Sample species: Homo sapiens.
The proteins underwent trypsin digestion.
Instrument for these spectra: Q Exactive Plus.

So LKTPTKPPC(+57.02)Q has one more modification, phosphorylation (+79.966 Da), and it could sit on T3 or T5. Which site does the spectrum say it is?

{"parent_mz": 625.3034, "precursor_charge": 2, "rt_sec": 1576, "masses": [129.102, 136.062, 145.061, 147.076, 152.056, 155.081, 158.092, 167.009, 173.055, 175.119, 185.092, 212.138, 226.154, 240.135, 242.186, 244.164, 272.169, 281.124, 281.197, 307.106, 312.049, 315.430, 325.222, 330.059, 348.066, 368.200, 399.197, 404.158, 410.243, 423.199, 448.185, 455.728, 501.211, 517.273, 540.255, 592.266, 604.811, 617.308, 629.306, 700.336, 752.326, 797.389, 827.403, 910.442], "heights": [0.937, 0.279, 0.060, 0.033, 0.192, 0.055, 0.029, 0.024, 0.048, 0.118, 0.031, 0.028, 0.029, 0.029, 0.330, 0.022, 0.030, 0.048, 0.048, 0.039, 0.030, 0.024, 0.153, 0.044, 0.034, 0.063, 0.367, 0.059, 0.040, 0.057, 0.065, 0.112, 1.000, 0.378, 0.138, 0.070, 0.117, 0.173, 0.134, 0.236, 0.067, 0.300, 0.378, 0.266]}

T3 bears the modification, and the peptide is LKT(+79.97)PTKPPC(+57.02)Q. T3 accounts for b3 at 423.199 and y7 at 827.403, which T5 cannot do.

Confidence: 0.99
Annotation: y1 (147.076), b2 (242.186), y2 (307.106), b3-H3PO4 (325.222), y3 (404.158), b3 (423.199), y8-H3PO4++ (455.728), y4 (501.211), y5 (629.306), y7 (827.403), y8-H3PO4 (910.442)